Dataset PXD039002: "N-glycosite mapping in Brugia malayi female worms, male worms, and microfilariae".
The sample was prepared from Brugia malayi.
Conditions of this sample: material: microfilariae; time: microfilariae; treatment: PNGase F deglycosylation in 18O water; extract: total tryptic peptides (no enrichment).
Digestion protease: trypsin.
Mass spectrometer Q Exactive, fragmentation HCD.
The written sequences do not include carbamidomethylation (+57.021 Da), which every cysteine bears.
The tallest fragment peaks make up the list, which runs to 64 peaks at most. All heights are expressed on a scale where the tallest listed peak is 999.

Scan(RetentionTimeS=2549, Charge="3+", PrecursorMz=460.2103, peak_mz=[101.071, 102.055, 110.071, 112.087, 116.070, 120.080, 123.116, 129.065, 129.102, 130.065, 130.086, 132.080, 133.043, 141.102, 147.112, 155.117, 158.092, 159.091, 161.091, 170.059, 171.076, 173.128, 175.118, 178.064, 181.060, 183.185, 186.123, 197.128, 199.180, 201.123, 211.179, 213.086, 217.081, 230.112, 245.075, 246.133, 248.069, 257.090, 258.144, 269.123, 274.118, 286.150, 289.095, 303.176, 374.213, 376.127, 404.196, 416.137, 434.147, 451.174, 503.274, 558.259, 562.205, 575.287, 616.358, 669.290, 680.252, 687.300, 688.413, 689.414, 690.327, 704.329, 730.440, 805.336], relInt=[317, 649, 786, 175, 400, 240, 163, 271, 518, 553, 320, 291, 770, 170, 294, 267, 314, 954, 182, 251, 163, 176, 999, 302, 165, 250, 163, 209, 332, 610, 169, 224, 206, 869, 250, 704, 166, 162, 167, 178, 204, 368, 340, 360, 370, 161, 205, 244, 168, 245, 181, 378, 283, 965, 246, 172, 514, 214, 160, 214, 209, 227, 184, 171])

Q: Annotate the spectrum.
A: 101.071 = imm(Q), 102.055 = imm(E), 112.087 = imm(R-NH3), 133.043 = imm(C(cam)), 158.092 = y1-NH3, 159.091 = imm(W), 175.118 = y1, 274.118 = b2, 286.150 = y2-NH3, 303.176 = y2, 374.213 = y3, 376.127 = internal SCQ, 416.137 = b3-H2O, 434.147 = b3, 558.259 = y5-NH3, 562.205 = b4, 575.287 = y5, 687.300 = y6-NH3, 704.329 = y6

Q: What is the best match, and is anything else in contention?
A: WSCQLENSAQR
Confidence: 99%
Also possible: -

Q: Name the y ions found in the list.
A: y1, y2, y3, y5 and y6.